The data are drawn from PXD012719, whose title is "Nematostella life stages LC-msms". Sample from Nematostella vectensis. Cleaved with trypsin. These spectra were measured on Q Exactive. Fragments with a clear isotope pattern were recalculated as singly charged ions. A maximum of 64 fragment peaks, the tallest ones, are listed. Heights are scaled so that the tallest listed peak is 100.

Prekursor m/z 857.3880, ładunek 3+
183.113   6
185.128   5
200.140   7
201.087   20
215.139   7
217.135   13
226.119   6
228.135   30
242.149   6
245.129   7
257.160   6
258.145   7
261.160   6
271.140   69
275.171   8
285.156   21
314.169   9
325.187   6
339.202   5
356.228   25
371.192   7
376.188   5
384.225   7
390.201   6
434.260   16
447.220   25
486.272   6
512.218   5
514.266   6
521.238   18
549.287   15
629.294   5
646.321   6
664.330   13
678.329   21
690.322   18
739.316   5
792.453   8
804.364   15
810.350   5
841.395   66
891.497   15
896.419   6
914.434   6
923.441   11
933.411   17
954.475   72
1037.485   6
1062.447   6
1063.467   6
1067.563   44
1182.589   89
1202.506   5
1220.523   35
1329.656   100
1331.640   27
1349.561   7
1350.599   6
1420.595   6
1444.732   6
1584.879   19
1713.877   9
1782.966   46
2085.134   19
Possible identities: {"INPFFEMSALAEGTEENGWGDQK": "99%"}
PTMs: none
Theoretical neutral mass: 2569.1431 Da
Explained intensity: 19%
Protein match: Uncharacterized protein (NEMVEDRAFT_v1g223515, A7T7T5)
Residues: 46-68
Neutral mass: 2569.142 Da
Fragment ions: 1220.52 y11+; 228.14 b2+; 447.22 y4+; 690.32 y6+; 933.41 y8+; 804.36 y7+; 275.17 y2+; 1349.56 y12+; 258.15 y2-NH3+; 200.14 a2+; 1420.60 y13+; 390.20 y3+; 325.19 b3+; 257.16 y2-H2O+; 1037.49 b9+; 1062.45 y9+; 1202.51 y11-H2O+